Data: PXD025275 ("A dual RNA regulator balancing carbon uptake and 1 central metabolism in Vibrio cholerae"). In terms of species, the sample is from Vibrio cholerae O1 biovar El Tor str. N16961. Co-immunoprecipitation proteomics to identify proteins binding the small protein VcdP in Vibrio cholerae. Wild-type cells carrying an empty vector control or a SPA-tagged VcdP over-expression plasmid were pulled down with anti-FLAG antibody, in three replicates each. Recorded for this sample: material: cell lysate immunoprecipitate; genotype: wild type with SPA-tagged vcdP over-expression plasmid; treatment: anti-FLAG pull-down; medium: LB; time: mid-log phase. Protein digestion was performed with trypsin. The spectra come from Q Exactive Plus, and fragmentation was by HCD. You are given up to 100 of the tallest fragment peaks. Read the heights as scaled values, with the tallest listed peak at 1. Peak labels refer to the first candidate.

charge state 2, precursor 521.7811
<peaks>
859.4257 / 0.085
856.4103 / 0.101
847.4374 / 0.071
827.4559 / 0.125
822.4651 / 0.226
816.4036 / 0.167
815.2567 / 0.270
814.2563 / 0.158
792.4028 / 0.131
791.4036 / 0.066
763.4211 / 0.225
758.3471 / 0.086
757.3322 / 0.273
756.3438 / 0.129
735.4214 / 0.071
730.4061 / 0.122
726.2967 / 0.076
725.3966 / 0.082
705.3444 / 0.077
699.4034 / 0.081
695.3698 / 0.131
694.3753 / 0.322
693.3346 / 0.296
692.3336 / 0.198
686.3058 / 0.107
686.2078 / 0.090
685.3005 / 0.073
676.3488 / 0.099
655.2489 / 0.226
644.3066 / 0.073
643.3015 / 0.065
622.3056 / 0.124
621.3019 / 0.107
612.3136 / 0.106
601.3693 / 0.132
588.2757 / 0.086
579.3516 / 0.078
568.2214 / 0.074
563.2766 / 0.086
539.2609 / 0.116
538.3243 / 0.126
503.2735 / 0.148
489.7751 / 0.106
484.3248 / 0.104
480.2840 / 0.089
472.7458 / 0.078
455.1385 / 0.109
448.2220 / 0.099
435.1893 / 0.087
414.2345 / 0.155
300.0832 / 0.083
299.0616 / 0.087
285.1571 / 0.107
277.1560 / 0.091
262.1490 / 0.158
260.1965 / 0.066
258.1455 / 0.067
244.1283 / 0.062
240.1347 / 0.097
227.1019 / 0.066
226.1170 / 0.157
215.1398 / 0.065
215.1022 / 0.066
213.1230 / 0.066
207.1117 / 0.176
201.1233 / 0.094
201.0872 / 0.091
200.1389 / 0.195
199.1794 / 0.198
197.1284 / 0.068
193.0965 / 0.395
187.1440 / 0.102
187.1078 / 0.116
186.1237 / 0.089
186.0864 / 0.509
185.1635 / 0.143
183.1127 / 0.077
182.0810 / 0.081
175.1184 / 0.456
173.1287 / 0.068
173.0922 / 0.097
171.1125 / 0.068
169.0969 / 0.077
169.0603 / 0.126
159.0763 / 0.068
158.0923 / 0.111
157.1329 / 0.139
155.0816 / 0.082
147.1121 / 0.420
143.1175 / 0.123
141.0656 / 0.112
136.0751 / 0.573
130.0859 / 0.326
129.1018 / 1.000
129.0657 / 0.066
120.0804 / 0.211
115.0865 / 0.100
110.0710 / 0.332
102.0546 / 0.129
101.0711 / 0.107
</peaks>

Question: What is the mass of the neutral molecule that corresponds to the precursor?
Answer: Neutral mass = 2 × (m/z − 1.00728) = 1041.548 Da.

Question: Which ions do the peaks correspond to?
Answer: 147.1121: y1 +K, 260.1965: y2 +I, 480.2840: y4 +YG, 579.3516: y5 +V, 694.3753: y6 +D, 822.4651: y7 +K, 563.2766: b5, 129.1018: y1-H2O, 130.0859: y1-NH3, 193.0965: a2, 136.0751: immonium Y

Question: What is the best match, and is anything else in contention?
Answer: GYKDVYGIK (confidence 0.99)

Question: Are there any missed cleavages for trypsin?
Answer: 1, on the C-terminal side of K3.